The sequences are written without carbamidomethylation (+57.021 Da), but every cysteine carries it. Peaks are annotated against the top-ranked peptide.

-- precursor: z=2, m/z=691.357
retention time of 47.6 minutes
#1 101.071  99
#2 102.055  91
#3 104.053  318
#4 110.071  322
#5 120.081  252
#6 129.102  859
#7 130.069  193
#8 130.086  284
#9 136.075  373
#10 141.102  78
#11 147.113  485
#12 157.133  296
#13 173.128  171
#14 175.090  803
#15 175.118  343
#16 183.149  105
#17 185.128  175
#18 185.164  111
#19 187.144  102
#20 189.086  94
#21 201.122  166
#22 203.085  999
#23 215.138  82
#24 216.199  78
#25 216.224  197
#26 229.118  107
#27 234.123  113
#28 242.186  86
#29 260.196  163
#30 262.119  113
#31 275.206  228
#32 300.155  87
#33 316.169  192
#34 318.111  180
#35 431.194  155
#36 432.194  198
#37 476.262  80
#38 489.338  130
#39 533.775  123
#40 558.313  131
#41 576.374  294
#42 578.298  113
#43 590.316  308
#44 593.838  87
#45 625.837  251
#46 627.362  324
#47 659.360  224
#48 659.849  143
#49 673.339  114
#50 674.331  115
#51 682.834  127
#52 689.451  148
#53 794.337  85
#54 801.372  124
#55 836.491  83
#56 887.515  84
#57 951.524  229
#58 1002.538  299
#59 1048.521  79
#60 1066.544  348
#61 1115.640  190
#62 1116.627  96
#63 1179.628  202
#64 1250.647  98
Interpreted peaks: y1 = 147.11, y2 = 275.21, y4 = 489.34, y5 = 576.37, y6 = 689.45, y7 = 836.49, y8 = 951.52, y8²⁺ = 476.26, y9 = 1066.54, y9²⁺ = 533.78, y10 = 1179.63, y10²⁺ = 590.32, y11²⁺ = 625.84, b2 = 203.09, b3 = 316.17, b4 = 431.19, y1-H2O = 129.10, y1-NH3 = 130.09, y8-CH4SO = 887.52, y9-CH4SO = 1002.54, y11-CH4SO²⁺ = 593.84, a2 = 175.09, precursor-CH4SO²⁺ = 659.36, internal AL-CO = 157.13, internal IS-CO = 173.13, internal AL = 185.13, internal TL-CO = 187.14, internal ST = 189.09, internal IS = 201.12, internal TL = 215.14, internal LD = 229.12, internal LK = 242.19, internal ALD = 300.16, imm(M) = 104.05
Best match: MALDDM[Oxidation]ISTLKK
Match confidence: 0.99
Formula: C58H104N14O20S2
Calculated mass: 1380.6993 Da
Intensity explained: 64%
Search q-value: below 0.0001
Source protein: T-complex protein 1 subunit gamma (Cct3, P80318)
Residues: 128-139
Taxon: Mus musculus
Measured neutral mass: 1380.699 Da
Order not shown by the fragments: T9-L10

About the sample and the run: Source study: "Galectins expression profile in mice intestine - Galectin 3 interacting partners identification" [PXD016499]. Species: Mus musculus. Experimental condition: strain: C57BL/6; material: jejunum enterocytes. The protein sample was treated with trypsin for digestion. Fragmented by HCD.